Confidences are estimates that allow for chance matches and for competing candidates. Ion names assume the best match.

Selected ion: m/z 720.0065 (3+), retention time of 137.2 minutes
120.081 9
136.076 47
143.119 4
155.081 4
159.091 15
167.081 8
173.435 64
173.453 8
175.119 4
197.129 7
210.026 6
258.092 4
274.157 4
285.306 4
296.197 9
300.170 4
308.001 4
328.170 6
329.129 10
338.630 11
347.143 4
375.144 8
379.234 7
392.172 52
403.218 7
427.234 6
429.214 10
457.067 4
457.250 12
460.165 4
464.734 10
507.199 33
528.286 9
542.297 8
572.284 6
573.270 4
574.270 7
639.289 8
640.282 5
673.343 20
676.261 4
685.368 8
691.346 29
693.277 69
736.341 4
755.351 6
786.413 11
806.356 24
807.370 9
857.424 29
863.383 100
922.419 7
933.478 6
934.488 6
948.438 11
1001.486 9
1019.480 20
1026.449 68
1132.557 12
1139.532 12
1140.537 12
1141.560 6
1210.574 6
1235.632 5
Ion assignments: y7 (863.383), y5 (693.277), y8 (1026.449), y3 (392.172), imm Y (136.076), y4 (507.199), b6 (691.346), y6 (806.356), b6-H2O (673.343), b9 (1019.480), imm W (159.091), b10 (1132.557), y9 isotope (1140.537), y9 (1139.532), y5-NH3++ (338.630), b8 (948.438), internal PC(cam)A (329.129), internal PVV (296.197), b5 (528.286), y3-NH3 (375.144), internal PV (197.129), b4 (427.234), b3 (328.170), y10 (1210.574), y5-NH3 (676.261), internal PC(cam) (258.092), a3 (300.170), y1 (175.119), y5++ (347.143)
Proposed sequence: MPVVTYPC(cam)ALYGLWDC(cam)GR
Conf.: confident, 99%
Chemical formula: C97H144N24O26S3
Intensity explained: 66%
Species: Mus musculus
Order not shown by the fragments: M1-V3, P7-C8, C16-G17

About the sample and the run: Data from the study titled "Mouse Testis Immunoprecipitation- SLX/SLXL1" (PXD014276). Source organism: Mus musculus. Sample conditions: material: testis lysate; treatment: SLX/SLXL1 antibody immunoprecipitation. Enzyme used for proteolysis: trypsin. Fragmentation = HCD.